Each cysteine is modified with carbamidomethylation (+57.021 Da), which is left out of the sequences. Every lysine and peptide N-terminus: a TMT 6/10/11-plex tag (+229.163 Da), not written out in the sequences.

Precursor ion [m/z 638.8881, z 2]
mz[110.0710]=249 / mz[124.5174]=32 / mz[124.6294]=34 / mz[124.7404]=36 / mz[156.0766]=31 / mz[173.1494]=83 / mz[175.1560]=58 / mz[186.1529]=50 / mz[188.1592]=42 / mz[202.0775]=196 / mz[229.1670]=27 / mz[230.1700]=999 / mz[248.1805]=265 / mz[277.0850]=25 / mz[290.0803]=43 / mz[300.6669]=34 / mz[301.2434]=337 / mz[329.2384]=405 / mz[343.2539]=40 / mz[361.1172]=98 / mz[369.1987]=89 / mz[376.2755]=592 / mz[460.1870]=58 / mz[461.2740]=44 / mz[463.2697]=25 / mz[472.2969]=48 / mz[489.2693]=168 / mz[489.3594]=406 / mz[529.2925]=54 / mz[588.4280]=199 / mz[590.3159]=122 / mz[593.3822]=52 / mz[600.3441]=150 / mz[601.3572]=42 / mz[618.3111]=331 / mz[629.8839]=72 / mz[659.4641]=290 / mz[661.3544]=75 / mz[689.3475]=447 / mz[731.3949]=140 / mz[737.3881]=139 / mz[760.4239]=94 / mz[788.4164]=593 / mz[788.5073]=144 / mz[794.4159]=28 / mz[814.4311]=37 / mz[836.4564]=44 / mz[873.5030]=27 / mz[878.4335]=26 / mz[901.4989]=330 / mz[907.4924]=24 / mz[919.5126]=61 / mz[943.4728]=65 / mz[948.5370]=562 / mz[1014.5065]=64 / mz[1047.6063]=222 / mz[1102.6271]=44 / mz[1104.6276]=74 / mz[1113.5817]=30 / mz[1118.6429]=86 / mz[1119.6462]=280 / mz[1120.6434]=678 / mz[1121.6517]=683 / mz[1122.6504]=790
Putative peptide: VCEAVIK (confidence 0.99)
Modified residues: only the fixed ones
Chemical formula: C51[13C]8H103N11[15N]2O15S
Share of listed intensity explained: 55%
Backbone bonds with an ion: 6 of 6
Stretches of unproven order: none
Ion assignments:
376.2755 y1
489.3594 y2
588.4280 y3
659.4641 y4
788.5073 y5
948.5370 y6
329.2384 b1
489.2693 b2
618.3111 b3
689.3475 b4
788.4164 b5
901.4989 b6
301.2434 a1
461.2740 a2
590.3159 a3
661.3544 a4
760.4239 a5
873.5030 a6
629.8839 precursor-H2O++
290.0803 CE internal
361.1172 CEA internal
460.1870 CEAV internal
230.1700 tag ion

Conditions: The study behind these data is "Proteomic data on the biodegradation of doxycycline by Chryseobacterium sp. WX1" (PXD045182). The material is from Chryseobacterium sp. P567. Sample details: strain: WX1; material: cells; time: 24 h; medium: doxycycline degradation medium. Protease: trypsin. Fragmentation by HCD; spectra measured on Orbitrap Exploris 480.